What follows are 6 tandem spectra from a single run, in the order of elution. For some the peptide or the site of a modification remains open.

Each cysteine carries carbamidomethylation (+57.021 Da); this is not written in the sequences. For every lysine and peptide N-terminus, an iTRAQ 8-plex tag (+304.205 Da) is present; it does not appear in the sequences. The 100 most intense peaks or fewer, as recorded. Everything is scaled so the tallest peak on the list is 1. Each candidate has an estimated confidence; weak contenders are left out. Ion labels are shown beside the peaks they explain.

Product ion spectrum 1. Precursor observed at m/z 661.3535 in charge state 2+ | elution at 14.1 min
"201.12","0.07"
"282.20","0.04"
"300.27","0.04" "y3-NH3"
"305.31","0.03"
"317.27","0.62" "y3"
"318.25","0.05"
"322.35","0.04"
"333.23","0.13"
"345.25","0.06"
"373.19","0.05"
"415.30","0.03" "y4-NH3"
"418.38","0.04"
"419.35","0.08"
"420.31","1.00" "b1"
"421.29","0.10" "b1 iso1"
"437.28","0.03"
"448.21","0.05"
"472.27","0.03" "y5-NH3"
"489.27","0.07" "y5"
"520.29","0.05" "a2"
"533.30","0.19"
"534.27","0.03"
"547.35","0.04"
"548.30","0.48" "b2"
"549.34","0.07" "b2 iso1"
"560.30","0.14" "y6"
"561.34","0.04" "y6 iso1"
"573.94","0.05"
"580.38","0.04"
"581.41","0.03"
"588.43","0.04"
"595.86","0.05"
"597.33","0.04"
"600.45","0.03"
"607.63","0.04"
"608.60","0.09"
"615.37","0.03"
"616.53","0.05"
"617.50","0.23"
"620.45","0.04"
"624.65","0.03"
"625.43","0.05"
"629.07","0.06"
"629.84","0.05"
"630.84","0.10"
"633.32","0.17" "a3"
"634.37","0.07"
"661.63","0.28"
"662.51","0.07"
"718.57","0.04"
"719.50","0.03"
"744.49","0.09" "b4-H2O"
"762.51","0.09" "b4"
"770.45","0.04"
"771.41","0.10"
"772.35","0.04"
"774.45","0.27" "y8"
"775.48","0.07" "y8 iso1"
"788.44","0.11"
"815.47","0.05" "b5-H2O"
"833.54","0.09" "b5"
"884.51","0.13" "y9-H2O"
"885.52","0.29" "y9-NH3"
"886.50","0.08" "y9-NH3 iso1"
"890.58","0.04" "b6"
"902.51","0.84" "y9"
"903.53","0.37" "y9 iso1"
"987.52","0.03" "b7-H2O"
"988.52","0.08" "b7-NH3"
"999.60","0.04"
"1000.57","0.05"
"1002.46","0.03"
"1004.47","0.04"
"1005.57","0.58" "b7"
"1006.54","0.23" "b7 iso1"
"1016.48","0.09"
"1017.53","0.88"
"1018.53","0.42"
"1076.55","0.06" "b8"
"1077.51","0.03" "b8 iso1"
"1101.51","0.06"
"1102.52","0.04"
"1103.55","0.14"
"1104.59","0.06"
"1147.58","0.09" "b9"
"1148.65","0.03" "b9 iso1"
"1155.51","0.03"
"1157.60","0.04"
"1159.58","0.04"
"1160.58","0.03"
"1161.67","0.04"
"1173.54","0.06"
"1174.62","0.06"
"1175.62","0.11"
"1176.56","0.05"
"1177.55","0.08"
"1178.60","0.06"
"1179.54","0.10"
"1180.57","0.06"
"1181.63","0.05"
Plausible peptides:
1. DQITAGN[+0.9840]AAR (prob. 0.99)
Calculated mass: 1320.6940 Da | Mass error: -1.2 ppm | Bond coverage: 8 of 9 | Order taken from the database: I3-T4

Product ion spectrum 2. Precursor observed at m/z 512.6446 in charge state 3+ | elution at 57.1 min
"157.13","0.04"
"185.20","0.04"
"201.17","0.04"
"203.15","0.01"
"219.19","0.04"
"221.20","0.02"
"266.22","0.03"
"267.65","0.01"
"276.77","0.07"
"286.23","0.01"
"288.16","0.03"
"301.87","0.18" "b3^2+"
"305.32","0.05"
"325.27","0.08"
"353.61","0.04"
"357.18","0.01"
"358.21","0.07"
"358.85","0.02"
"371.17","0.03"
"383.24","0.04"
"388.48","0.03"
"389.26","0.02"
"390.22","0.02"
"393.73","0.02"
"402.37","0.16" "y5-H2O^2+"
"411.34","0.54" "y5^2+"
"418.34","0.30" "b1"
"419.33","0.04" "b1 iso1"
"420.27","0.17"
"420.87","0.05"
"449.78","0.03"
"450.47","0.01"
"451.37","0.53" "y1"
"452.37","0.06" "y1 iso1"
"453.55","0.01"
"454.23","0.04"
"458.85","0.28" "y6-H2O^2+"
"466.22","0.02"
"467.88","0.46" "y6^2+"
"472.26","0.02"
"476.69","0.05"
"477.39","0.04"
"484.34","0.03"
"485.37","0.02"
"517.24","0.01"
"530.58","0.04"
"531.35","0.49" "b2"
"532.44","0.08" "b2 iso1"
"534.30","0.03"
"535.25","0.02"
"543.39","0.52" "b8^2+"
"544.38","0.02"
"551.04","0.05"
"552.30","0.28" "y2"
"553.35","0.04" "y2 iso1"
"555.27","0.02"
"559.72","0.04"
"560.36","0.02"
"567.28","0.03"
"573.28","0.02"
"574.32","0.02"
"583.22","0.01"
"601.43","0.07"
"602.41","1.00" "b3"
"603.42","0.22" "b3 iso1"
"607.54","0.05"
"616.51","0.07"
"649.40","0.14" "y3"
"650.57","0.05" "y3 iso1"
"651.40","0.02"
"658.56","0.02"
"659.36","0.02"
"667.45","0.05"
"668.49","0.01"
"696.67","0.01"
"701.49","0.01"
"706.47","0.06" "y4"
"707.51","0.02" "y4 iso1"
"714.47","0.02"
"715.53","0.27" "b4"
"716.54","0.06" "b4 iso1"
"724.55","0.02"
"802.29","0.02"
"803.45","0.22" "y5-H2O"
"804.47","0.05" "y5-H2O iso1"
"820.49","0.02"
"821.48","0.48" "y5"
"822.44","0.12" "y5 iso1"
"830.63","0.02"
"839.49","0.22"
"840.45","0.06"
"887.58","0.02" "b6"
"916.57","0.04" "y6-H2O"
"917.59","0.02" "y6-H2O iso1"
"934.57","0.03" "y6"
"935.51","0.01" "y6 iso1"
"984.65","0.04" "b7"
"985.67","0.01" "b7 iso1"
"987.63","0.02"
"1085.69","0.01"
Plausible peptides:
1. IIALDGD[-18.0106]TK (prob. 0.85)
Calculated mass: 1534.9180 Da | Mass error: -3.9 ppm | Bond coverage: 8 of 8 | Order taken from the database: none

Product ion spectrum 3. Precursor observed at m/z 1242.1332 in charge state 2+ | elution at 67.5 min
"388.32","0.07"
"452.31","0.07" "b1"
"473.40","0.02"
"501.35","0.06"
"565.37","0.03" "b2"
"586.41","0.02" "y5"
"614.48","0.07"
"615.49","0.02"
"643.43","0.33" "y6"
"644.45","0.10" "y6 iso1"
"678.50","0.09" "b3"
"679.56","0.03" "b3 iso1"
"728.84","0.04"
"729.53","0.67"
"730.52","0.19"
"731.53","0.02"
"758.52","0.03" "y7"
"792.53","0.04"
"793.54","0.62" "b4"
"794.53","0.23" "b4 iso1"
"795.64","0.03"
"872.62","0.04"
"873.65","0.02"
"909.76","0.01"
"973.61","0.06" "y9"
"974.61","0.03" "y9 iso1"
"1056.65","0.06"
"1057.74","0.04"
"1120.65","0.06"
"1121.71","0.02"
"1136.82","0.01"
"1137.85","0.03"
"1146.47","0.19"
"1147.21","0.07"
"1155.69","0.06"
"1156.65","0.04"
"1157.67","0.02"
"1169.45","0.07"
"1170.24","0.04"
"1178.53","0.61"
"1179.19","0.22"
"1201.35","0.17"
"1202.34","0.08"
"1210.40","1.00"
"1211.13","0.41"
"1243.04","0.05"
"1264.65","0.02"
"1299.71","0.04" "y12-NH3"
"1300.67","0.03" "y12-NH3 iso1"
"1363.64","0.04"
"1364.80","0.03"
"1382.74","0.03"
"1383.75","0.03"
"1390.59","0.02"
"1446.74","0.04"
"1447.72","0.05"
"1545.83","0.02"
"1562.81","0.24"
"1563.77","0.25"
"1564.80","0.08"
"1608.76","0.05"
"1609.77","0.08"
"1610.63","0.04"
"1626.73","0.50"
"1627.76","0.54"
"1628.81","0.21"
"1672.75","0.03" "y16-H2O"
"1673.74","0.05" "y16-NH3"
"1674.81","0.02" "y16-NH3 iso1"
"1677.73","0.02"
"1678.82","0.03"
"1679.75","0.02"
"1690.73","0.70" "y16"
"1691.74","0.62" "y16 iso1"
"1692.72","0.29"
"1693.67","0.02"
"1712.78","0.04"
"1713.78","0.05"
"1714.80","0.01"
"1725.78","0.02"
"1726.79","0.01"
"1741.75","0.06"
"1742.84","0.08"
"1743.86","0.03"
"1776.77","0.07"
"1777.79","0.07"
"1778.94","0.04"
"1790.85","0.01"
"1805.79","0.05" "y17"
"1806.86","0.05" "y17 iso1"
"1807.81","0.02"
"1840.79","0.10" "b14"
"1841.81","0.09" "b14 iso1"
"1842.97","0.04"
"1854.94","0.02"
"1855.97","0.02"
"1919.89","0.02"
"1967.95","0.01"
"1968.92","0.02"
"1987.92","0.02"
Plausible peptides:
1. M[+15.9949]LLDPM[+31.9898]GGIVMTNDGNAILR (prob. 0.40)

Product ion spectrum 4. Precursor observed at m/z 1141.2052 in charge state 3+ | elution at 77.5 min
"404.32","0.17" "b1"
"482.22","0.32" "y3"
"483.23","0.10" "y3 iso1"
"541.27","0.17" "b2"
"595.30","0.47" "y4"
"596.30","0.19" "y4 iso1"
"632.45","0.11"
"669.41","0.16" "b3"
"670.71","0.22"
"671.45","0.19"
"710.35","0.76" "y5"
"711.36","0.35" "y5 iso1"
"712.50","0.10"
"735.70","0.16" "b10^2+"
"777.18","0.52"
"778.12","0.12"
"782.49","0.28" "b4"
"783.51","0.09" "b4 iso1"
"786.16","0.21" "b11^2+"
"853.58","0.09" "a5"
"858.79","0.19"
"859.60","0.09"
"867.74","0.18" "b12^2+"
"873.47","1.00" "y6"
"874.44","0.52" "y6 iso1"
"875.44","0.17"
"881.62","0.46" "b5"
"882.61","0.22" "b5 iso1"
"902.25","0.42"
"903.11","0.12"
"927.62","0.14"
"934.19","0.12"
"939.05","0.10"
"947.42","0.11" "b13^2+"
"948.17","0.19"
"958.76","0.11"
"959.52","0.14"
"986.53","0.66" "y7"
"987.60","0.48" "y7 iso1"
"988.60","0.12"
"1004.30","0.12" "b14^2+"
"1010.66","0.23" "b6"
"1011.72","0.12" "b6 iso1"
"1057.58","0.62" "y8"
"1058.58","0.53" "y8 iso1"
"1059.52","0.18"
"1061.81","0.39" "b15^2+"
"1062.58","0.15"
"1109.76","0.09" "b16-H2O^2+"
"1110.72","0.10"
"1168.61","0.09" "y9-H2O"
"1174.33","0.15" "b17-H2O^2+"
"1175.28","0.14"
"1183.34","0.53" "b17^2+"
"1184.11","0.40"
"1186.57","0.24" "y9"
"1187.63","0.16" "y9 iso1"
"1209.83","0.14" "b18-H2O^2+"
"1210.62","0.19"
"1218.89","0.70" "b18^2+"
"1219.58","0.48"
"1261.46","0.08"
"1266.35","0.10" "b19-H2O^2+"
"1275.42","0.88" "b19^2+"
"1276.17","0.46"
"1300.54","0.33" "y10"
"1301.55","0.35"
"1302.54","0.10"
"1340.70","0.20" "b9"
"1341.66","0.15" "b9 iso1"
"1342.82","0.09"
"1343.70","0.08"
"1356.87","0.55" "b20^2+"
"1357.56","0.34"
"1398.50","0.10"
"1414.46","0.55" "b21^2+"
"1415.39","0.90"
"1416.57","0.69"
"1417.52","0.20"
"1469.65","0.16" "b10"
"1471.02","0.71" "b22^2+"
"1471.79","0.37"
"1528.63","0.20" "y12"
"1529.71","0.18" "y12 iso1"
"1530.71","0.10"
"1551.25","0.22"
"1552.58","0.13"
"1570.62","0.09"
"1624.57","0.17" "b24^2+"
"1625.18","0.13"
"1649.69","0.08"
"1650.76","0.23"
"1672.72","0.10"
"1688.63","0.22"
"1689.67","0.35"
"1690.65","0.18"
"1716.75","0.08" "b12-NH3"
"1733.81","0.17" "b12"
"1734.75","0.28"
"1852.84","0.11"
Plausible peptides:
1. VHQLVENTDETYCIDNEALYDICFR (prob. 0.99)
Calculated mass: 3420.5909 Da | Mass error: +0.8 ppm | Bond coverage: 21 of 24 | Order taken from the database: N7-D9, C23-F24

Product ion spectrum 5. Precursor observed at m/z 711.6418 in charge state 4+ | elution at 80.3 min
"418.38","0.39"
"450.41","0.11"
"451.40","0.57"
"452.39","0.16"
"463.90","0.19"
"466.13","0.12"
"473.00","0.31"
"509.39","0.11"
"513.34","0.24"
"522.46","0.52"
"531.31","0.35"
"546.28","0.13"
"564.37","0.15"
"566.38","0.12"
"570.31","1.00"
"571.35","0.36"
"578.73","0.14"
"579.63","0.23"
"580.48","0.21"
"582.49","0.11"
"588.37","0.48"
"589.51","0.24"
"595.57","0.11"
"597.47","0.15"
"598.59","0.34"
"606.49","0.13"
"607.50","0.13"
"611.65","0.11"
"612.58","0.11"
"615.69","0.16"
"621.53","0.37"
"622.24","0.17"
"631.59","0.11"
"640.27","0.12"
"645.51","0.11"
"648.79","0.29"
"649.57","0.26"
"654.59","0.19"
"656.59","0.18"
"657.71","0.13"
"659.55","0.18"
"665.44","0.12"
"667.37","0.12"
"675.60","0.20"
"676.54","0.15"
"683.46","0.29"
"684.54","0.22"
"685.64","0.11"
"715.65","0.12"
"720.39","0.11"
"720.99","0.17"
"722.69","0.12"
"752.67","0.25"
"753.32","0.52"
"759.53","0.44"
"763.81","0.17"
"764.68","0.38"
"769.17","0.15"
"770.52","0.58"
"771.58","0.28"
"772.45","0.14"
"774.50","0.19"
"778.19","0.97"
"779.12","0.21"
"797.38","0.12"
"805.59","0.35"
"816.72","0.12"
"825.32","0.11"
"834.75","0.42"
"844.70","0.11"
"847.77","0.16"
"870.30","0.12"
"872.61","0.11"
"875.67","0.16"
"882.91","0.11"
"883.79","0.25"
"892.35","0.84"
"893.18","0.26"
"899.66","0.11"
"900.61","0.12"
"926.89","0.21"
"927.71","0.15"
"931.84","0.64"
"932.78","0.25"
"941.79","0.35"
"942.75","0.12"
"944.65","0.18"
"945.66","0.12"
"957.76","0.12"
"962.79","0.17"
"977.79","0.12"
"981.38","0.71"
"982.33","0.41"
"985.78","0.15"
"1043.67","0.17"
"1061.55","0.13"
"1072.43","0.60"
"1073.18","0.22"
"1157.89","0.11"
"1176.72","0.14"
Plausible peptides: no reliable match

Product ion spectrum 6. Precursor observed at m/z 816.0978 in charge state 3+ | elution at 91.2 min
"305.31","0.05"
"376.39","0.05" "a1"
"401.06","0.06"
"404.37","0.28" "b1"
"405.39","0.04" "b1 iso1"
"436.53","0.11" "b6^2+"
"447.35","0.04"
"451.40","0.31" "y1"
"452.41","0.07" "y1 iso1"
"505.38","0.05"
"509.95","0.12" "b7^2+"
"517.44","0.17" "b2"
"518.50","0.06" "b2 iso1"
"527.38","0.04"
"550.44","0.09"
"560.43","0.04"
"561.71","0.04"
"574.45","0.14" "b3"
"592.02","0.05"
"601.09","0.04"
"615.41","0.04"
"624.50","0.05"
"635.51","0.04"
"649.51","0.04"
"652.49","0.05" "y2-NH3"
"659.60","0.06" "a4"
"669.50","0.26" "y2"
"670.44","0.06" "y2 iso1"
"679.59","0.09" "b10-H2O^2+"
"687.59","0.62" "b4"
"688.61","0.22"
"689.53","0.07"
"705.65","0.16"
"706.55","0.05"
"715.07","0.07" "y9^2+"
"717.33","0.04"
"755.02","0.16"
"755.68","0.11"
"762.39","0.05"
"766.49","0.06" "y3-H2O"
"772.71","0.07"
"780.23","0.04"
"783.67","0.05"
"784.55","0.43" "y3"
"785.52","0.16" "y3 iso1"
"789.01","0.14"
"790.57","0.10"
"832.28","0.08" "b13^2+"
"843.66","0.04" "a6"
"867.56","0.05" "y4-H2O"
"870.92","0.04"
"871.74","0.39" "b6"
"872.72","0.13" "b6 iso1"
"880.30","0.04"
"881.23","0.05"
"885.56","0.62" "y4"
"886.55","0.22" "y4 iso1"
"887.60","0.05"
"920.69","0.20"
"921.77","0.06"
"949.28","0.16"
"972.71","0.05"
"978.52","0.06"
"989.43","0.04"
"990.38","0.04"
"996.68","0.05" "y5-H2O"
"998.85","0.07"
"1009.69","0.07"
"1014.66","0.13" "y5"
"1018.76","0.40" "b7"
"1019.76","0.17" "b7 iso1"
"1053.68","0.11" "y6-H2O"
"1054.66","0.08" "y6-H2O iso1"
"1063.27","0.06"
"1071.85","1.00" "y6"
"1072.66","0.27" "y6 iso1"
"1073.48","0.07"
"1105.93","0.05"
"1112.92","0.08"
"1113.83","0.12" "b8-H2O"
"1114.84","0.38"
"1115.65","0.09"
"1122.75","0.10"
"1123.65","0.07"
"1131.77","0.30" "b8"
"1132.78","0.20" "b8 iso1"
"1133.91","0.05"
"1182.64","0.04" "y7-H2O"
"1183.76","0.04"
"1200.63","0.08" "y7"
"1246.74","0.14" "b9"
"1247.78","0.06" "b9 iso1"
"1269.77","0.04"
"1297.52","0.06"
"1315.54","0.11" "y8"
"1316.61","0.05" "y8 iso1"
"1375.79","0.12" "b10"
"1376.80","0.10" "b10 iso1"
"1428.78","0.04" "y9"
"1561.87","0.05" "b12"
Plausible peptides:
1. VLGILAM[+15.9949]IDEGETDW[+31.9898]K (prob. 0.90)
Calculated mass: 2445.2923 Da | Mass error: -8.4 ppm | Bond coverage: 14 of 15 | Order taken from the database: L5-A6

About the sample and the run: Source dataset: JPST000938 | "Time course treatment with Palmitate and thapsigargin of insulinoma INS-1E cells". The analysed material came from Rattus rattus. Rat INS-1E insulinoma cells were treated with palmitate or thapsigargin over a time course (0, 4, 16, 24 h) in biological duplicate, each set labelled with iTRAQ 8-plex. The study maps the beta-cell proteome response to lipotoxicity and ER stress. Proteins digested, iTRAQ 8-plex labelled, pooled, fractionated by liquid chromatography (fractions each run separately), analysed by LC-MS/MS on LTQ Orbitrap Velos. The sample: material: INS-1E insulinoma cells; strain: INS-1E. Digestion was done with trypsin. Fragmentation by CID; spectra measured on LTQ Orbitrap Velos. Expect fragment mass errors of up to 0.5 m/z.